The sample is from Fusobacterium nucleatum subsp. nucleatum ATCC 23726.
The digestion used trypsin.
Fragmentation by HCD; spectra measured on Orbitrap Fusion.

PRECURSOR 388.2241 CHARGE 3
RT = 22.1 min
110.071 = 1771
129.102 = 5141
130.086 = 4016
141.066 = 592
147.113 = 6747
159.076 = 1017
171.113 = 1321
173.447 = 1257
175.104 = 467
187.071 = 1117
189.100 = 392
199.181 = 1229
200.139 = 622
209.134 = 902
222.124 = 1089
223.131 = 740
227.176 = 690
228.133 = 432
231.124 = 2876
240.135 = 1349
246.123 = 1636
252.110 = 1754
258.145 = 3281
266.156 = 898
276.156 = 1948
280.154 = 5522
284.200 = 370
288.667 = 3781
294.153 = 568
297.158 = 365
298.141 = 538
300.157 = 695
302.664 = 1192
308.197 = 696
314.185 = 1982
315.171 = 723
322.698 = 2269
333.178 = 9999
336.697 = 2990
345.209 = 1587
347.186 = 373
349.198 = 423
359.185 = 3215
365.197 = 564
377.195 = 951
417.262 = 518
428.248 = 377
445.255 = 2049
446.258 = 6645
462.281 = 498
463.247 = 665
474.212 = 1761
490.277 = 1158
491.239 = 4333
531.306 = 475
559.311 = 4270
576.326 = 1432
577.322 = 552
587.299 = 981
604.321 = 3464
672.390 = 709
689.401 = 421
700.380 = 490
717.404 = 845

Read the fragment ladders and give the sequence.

Taking the precursor at m/z 388.2241 with its charge of 3+, we get a neutral mass of 1161.650 Da.

We read the y series from the C-terminus, starting from water plus a proton (19.018):
y1 147.113: +128.095 = K
y2 276.156: +129.043 = E
y3 333.178: +57.022 = G
y4 446.258: +113.080 = L/I
Subtracting the last y ion from MH+: 716.40 = an unresolved gap

The b-ion series, read from the N-terminus, with a start of 1.007 (one proton):
b ion 240.135: +239.128 = an unresolved gap
b ion 377.195: +137.060 = H
b ion 491.239: +114.044 = N
b ion 604.321: +113.082 = L/I
b ion 717.404: +113.083 = L/I

So far the sequence reads [239.128 Da]HNLLLGEK, with masses in place of the unread parts. L = Leu or Ile.

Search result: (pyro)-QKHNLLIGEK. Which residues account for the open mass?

239.128 = (pyro)-QK (calculated 239.127)
Peptide mass: 1161.651 Da (calculated).

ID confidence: 99%
Matched peaks: imm(H) (110.071) | y1-H2O (129.102) | y1-NH3 (130.086) | y1 (147.113) | internal GE-CO (159.076) | internal IG (171.113) | internal GE (187.071) | b3 2+ (189.100) | internal LL-CO (199.181) | internal NL-CO (200.139) | b2-H2O (222.124) | internal LL (227.176) | internal NL (228.133) | b2 (240.135) | b4 2+ (246.123) | internal HN (252.110) | y2-H2O (258.145) | y2 (276.156) | b5-NH3 2+ (294.153) | internal IGE (300.157) | b5 2+ (302.664) | y3 (333.178) | a3 (349.198) | b3-H2O (359.185) | b3 (377.195) | y4-H2O (428.248) | y4 (446.258) | b4-NH3 (474.212) | b4 (491.239) | a5 (576.326) | b5-NH3 (587.299) | b5 (604.321) | b6-NH3 (700.380) | b6 (717.404)